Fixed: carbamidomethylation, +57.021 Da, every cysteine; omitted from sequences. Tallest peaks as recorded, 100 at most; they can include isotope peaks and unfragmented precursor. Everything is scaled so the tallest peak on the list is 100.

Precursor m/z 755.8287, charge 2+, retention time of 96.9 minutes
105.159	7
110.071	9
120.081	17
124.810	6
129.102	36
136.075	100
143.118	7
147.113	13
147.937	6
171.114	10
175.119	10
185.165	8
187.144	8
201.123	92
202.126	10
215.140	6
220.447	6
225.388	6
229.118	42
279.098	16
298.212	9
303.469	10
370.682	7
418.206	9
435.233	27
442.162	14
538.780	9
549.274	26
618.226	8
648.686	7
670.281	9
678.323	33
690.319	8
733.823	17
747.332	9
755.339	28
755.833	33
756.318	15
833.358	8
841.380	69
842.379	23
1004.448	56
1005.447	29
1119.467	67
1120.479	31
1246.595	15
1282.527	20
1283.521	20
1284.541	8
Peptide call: DLYDYYENPYR (high, 99%)
Error: +1.1 ppm
Bonds covered: 8 of 10
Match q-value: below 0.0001
From protein: Inner spore coat protein (BATR1942_01030, A0ABM5LTJ9)
Location: 63-73
Neutral mass: 1509.643 Da
Residues the ladder does not order: D1-L2, P9-Y10
Identified fragments:
* 175.12 = y1
* 435.23 = y3
* 549.27 = y4
* 678.32 = y5
* 841.38 = y6
* 1004.45 = y7
* 1119.47 = y8
* 1282.53 = y9
* 229.12 = b2
* 670.28 = b5
* 418.21 = y3-NH3
* 201.12 = a2
* 279.10 = internal YD
* 442.16 = internal YDY
* 136.08 = immonium Y
* 202.13 = a2 iso1
* 842.38 = y6 iso1
* 1005.45 = y7 iso1
* 1120.48 = y8 iso1
* 1283.52 = y9 iso1

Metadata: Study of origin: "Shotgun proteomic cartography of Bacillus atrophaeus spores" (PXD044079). The sample under study is from Bacillus atrophaeus ATCC 9372. Sample details: strain: ATCC 9372; material: spores; extract: SDS-PAGE single band, trypsin digest. For digestion, trypsin was used. Instrument: Q Exactive HF.